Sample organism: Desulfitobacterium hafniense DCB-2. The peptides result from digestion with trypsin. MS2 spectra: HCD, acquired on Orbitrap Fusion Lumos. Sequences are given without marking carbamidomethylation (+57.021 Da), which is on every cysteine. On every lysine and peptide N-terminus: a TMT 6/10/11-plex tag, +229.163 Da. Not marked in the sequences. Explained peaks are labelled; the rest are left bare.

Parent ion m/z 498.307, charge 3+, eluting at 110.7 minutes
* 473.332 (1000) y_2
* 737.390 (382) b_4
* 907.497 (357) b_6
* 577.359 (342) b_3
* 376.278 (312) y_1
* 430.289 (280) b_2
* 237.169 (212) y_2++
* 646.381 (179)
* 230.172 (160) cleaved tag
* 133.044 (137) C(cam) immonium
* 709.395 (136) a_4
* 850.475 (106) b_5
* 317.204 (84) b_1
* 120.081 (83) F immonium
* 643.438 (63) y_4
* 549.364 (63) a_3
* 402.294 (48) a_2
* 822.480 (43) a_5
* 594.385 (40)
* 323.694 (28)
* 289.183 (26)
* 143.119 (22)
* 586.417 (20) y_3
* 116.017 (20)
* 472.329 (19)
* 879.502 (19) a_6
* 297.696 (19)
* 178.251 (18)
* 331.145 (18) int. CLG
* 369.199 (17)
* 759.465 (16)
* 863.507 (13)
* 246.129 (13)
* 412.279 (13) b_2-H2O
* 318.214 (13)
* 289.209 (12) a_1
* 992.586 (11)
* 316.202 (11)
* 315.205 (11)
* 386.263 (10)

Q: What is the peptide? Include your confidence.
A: {"SLFCLGLPK": "secure, 99%"}